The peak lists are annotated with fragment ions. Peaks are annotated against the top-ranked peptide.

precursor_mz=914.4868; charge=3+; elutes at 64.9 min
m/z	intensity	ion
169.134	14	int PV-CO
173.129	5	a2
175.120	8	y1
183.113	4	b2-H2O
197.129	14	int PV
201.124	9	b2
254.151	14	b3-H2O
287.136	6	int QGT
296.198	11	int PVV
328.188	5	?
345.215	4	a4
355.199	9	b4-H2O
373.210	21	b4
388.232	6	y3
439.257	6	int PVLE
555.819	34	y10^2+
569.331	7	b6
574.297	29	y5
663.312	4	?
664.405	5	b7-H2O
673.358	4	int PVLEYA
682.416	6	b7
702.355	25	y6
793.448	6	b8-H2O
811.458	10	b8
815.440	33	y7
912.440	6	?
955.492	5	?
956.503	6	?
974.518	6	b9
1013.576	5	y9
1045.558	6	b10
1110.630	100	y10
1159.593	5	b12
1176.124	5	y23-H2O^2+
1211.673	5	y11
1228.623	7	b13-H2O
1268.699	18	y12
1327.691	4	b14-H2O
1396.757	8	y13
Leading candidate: VTATPVLEYAGGSVQGTPVVLQGENVR
Confidence: very strong
Lower-ranked matches: nothing close
Formula: C120H197N33O40
Calculated monoisotopic mass: 2740.4396 Da
Precursor mass error: -0.4 ppm
Cleavages seen: 18 of 26
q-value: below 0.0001
Observed mass: 2740.439 Da
Order not fixed by the main ion series: V1-T2, A3-T4, P5-V6, S13-V14, G23-E24, N25-V26

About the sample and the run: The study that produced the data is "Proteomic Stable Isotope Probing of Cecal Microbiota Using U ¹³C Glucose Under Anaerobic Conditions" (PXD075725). The sample: organism: mouse cecal microbiota; treatment: 100% U-13C glucose labelling; medium: deoxygenated M9 medium with 0.3 g/L sodium thioglycolate; setting: anaerobic incubation. The proteins had been digested by trypsin. For these measurements the instrument was Orbitrap Fusion Lumos and fragmentation was done by HCD.